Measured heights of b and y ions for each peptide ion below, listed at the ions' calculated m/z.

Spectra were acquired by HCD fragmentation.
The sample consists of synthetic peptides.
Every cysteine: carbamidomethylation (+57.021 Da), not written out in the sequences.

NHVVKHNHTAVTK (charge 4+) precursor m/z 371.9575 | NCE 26
147.113 911 y1
248.160 713 y2
252.109 999 b2
260.160 154 y5^2
303.163 358 y8^3
322.839 213 b8^3
347.229 755 y3
351.178 823 b3
356.521 302 b9^3
358.204 438 b6^2
380.200 143 b10^3
385.711 276 y7^2
411.907 190 y11^3
413.223 189 b11^3
418.266 647 y4
446.906 184 b12^3
450.246 318 b4
454.241 469 y8^2
457.593 277 y12^3
483.754 146 b8^2
518.288 171 y9^2
519.314 343 y5
567.823 146 y10^2
569.797 354 b10^2
656.373 187 y6
715.400 401 b6

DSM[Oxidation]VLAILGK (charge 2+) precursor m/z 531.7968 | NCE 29
147.113 118 y1
203.066 122 b2
204.134 497 y2
317.218 533 y3
350.102 597 b3
430.302 218 y4
430.767 197 y8^2
449.170 171 b4
474.283 64 y9^2
501.340 536 y5
562.254 56 b5
614.424 999 y6
633.291 109 b6
713.492 793 y7
746.375 49 b7
860.527 173 y8

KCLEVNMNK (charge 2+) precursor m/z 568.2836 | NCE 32
147.113 999 y1
261.156 729 y2
289.133 501 b2
392.196 318 y3
402.217 200 b3
495.231 126 b8^2
506.239 583 y4
531.260 395 b4
605.308 287 y5
630.328 321 b5
734.350 408 y6
744.371 439 b6
847.434 845 y7
875.411 382 b7
989.454 266 b8
1007.465 918 y8

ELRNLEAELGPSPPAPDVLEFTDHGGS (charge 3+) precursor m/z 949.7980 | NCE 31
243.134 15 b2
357.152 114 y4
399.235 22 b3
413.725 14 b7^2
472.179 41 y5
513.278 16 b4
563.299 22 b10^2
573.226 92 y6
626.362 46 b5
637.288 77 y12^2
672.807 16 y13^2
720.295 137 y7
755.405 131 b6
769.860 999 y15^2
826.442 115 b7
849.337 105 y8
861.902 15 y17^2
890.413 30 y18^2
955.484 460 b8
962.421 100 y9
1061.490 89 y10
1068.568 290 b9
1111.516 27 y22^2
1125.590 500 b10
1176.517 30 y11
1273.570 305 y12
1309.675 427 b12
1344.607 66 y13
1441.659 189 y14
1538.712 138 y15
1574.817 37 b15
1625.744 26 y16
1779.818 17 y18

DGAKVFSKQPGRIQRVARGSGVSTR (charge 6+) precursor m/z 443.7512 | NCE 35
173.056 191 b2
175.119 999 y1
182.103 31 y3^2
244.093 31 b3
276.167 271 y2
363.199 331 y3
372.188 112 b4
445.744 47 y9^2
462.267 105 y4
462.936 82 y13^3
471.256 310 b5
495.278 182 y10^2
514.969 70 y14^3
519.289 87 y5
566.327 539 y16^3
609.014 301 y17^3
651.712 80 y18^3
663.342 68 y7
680.723 190 y19^3
729.745 109 y20^3

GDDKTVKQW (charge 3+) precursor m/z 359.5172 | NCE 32
173.056 663 b2
205.097 999 y1
333.156 420 y2
416.178 460 b4
461.251 462 y3
517.225 508 b5
616.294 567 b6

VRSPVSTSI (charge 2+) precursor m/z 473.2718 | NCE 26
132.102 448 y1
219.134 920 y2
220.634 13 b4^2
256.177 102 b2
270.169 33 b5^2
313.685 80 b6^2
320.182 105 y3
343.209 35 b3
364.208 51 b7^2
407.214 50 y4
407.725 41 b8^2
440.262 12 b4
539.330 664 b5
603.335 8 y6
626.362 506 b6
690.367 34 y7
727.410 999 b7
814.442 801 b8
846.468 9 y8